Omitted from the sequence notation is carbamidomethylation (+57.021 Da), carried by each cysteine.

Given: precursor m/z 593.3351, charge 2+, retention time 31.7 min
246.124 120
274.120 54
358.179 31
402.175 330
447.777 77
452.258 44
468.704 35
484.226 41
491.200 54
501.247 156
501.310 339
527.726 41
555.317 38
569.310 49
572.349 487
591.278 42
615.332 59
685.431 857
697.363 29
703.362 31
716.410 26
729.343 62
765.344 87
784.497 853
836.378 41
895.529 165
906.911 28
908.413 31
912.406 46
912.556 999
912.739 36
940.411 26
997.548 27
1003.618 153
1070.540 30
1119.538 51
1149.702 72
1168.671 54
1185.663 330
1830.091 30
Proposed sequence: CIQVIAGVLGR
How sure: very strong
Mods: only the fixed ones | Formula: C51H92N16O14S | Precursor error: -12.1 ppm | Cleavages seen: 5 of 10 | Protein match: Ribosomal protein S2 (PDIGIT_LOCUS11620, A0A9W4ULR0) | Position in protein: 355-365
Peak annotations:
y5 501.310
y6 +A 572.349
y7 +I 685.431
y8 +V 784.497
y9 +Q 912.556
b2 +CI 274.120
b3 +Q 402.175
b4 +V 501.247
y6-NH3 555.317
y9-NH3 895.529
a2 246.124
precursor 1185.663

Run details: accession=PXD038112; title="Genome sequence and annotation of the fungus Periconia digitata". Organism of origin: Periconia digitata. Experimental condition: strain: Y3 (CNCM I-4278); material: mycelium. The peptides come from proteins digested with trypsin. Spectrometer: timsTOF Pro.